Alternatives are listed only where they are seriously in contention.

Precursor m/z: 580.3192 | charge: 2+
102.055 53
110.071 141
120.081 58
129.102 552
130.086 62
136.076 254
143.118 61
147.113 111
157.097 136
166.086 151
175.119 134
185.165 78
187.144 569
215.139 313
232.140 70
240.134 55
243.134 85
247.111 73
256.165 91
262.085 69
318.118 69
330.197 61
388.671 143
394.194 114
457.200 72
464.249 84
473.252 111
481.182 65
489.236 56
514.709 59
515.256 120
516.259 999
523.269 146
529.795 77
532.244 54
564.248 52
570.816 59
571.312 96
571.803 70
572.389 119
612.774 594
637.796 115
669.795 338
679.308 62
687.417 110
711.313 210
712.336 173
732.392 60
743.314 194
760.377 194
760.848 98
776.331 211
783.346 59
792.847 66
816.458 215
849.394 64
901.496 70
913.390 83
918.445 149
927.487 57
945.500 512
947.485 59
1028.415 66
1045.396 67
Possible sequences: {"TLEEDGLVKR": "99%"}
PTMs: none
Elemental formula: C49H86N14O18
Theoretical neutral mass: 1158.6245 Da
Explained intensity: 26%
Cleavages seen: 6 of 9
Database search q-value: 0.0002
Peak annotations: 175.119 -> y1+, 572.389 -> y5+, 687.417 -> y6+, 816.458 -> y7+, 945.500 -> y8+, 473.252 -> y8++, 529.795 -> y9++, 215.139 -> b2+, 927.487 -> y8-H2O+, 464.249 -> y8-H2O++, 187.144 -> a2+, 571.312 -> prec-H2O++, 571.803 -> prec-NH3++, 102.055 -> immonium E
Probable second peptide in the scan: GVVM(+15.99)NPVDHPM(+15.99)GGGEGR [z=3] - 157.097 -> b2+, 232.140 -> y2+, 256.165 -> b3+, 532.244 -> y6+, 776.331 -> y8+, 913.390 -> y9+, 1028.415 -> y10+

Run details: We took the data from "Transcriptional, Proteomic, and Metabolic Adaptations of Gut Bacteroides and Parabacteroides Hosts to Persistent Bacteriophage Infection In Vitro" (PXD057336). Cleavage enzyme: trypsin. These are HCD spectra acquired on Orbitrap Exploris 480.